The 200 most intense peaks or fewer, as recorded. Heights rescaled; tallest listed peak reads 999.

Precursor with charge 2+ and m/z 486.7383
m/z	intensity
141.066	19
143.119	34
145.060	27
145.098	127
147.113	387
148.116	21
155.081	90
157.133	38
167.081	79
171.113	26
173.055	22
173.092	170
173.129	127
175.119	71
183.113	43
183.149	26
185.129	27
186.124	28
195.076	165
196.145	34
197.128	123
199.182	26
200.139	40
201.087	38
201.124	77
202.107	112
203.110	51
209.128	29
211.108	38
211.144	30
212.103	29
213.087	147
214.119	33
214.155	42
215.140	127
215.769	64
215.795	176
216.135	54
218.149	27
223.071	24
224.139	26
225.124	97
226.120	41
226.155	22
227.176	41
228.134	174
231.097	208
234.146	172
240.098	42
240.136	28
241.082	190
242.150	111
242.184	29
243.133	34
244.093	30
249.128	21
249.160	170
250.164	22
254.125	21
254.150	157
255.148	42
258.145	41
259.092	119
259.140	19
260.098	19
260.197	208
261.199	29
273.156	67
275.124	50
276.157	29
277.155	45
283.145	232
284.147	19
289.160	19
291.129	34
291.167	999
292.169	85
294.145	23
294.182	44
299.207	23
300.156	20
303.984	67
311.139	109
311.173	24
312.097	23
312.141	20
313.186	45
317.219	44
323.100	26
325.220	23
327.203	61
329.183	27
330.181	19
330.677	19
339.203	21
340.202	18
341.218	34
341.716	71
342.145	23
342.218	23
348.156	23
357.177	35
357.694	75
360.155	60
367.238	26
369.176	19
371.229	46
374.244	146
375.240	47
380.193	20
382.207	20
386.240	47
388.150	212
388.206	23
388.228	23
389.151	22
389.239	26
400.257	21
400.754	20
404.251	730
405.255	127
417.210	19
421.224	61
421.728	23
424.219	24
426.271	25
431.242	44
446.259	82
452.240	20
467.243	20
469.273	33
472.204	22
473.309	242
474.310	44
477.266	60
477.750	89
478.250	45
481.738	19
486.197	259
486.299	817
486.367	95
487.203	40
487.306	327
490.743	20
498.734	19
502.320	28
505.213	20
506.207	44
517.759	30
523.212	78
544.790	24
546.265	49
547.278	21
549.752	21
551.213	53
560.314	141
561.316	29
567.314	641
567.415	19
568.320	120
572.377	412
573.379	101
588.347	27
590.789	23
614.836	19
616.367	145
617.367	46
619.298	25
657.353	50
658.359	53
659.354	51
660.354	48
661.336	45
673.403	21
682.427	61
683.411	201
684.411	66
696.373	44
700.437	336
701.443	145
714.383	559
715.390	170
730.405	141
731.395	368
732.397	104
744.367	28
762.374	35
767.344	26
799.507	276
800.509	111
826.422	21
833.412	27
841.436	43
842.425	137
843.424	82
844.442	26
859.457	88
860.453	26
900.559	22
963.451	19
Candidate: EEFYIGSK (99%)
Calculated monoisotopic mass: 971.4600 Da
Share of listed intensity explained: 30%
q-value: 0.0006
Order taken from the database: none
Identified fragments:
| m/z | ion |
|---|---|
| 147.113 | y1 |
| 148.116 | y1 isotope |
| 216.135 | y2-H2O |
| 231.097 | a2 |
| 234.146 | y2 |
| 240.136 | internal IGS-H2O |
| 241.082 | b2-H2O |
| 258.145 | internal IGS |
| 259.092 | b2 |
| 260.098 | b2 isotope |
| 273.156 | y3-H2O |
| 291.167 | y3 |
| 292.169 | y3 isotope |
| 357.694 | y6++ |
| 386.240 | y4-H2O |
| 388.150 | b3-H2O |
| 389.151 | b3-H2O isotope |
| 404.251 | y4 |
| 405.255 | y4 isotope |
| 551.213 | b4-H2O |
| 567.314 | y5 |
| 568.320 | y5 isotope |
| 696.373 | y6-H2O |
| 714.383 | y6 |
| 715.390 | y6 isotope |
Apparently also in the isolation window: IQDGLGELK (2+, m/z 486.77): b2 242.150, y2 260.197, b3 357.177, y3 389.239, y4 446.259, y6 616.367, y7 731.395, y8 859.457

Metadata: Biological source: Bos taurus. The sample: material: testes parenchyma. The protein sample was treated with trypsin for digestion. Recorded with HCD fragmentation (instrument: Q Exactive).